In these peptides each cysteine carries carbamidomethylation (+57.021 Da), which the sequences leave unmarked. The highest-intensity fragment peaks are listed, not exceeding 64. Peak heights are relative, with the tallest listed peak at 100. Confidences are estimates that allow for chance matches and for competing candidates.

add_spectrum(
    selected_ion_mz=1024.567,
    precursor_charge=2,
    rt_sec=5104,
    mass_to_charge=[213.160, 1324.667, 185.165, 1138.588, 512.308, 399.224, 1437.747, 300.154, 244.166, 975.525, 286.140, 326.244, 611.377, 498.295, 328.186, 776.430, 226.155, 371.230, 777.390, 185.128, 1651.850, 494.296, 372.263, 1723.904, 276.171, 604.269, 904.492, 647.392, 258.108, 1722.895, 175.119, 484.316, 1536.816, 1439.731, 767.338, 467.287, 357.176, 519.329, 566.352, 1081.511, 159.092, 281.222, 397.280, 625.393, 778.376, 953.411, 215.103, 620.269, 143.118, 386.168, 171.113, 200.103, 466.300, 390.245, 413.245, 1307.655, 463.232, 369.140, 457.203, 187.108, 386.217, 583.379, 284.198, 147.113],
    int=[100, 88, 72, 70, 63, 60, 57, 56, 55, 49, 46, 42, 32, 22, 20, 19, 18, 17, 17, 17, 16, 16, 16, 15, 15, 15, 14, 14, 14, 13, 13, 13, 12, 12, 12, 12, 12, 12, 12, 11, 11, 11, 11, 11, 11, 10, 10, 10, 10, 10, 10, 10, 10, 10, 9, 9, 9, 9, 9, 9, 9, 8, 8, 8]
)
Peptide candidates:
1) LVLADVLWYAQEQFKPK | 0.99
Theoretical neutral mass: 2047.1142 Da; Source protein: Probable cytosol aminopeptidase (pepA, A0A1I7NWD3); Location: 358-374; Neutral mass: 2047.119 Da; Order not fixed by the main ion series: L1-V2
Assigned peaks: 147.113 -> y1, 244.166 -> y2, 372.263 -> y3, 519.329 -> y4, 647.392 -> y5, 776.430 -> y6, 904.492 -> y7, 975.525 -> y8, 1138.588 -> y9, 1324.667 -> y10, 1437.747 -> y11, 1536.816 -> y12, 1651.850 -> y13, 1722.895 -> y14, 213.160 -> b2, 326.244 -> b3, 397.280 -> b4, 512.308 -> b5, 611.377 -> b6, 226.155 -> y2-H2O, 494.296 -> b5-H2O, 185.165 -> a2, 484.316 -> a5, 583.379 -> a6, 185.128 -> internal LA, 187.108 -> internal DV-CO, 200.103 -> internal AQ, 215.103 -> internal DV, 258.108 -> internal QE, 276.171 -> internal FK, 284.198 -> internal VLA, 286.140 -> internal ADV, 300.154 -> internal LAD, 328.186 -> internal DVL, 386.168 -> internal QEQ, 399.224 -> internal VLAD, 457.203 -> internal AQEQ, 463.232 -> internal LWY, 159.092 -> Imm-W, 1723.904 -> y14 13C

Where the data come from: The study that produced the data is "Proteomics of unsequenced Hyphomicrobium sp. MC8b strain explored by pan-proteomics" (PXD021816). The sample was obtained from Hyphomicrobium sp. MC8b. Conditions of this sample: strain: MC8b; material: cells; medium: mineral minimal medium; time: exponential phase; genome: PRJEB40967. Proteolytic enzyme: trypsin. MS instrument: Q Exactive HF.